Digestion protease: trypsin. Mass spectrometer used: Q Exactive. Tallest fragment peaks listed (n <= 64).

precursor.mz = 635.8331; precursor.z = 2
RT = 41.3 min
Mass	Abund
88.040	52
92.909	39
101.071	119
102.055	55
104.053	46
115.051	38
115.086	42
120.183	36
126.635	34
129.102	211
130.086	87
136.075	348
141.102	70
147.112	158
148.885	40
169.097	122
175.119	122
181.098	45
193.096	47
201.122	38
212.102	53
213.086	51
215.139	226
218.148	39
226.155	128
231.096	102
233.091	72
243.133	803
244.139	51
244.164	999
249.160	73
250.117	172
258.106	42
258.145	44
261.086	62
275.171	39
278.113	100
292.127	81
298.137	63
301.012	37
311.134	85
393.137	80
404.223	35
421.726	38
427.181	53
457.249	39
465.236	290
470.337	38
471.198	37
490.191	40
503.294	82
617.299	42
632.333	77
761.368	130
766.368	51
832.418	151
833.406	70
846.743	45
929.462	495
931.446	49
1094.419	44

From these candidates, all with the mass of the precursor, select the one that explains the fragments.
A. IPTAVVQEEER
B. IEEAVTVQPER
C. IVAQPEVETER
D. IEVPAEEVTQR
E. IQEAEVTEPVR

Candidate D: IEVPAEEVTQR. b and y ions matched in the spectrum: 1 for A, 2 for B, 1 for C, 9 for D and 1 for E.

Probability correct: 99%
Explained peaks: 101.071 -> imm. Q, 102.055 -> imm. E, 175.119 -> y(1)+, 215.139 -> a(2)+, 243.133 -> b(2)+, 298.137 -> int(PAE), 404.223 -> y(3)+, 427.181 -> int(PAEE), 465.236 -> y(8)++, 503.294 -> y(4)+, 632.333 -> y(5)+, 761.368 -> y(6)+, 832.418 -> y(7)+, 929.462 -> y(8)+